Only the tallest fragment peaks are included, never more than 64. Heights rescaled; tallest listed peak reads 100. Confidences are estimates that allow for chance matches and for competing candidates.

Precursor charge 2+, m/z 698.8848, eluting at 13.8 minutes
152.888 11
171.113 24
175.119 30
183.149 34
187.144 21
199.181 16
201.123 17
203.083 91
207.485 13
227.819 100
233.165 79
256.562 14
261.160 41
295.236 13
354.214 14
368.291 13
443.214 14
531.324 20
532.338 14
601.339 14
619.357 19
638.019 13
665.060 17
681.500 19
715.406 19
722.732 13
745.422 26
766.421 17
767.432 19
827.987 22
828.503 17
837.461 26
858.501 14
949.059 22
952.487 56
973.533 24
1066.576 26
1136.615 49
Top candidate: FIALDAFFTPVR
Confidence: high
Chemical formula: C69H101N15O16 | Monoisotopic mass: 1395.7551 Da | Explained intensity: 33% | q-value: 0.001 | Measured neutral mass: 1395.755 Da | Stretches of unproven order: F1-I2, A3-L4, F8-V11
Peak annotations: y1 = 175.119 | a2 = 233.165 | b2 = 261.160 | y3-NH3 = 354.214 | y5 = 619.357 | y6 = 766.421 | y7 = 837.461 | y8 = 952.487 | y10 = 1136.615

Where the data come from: The sample was sourced from Campylobacter jejuni. Protease: trypsin. Spectra from Orbitrap Exploris 240.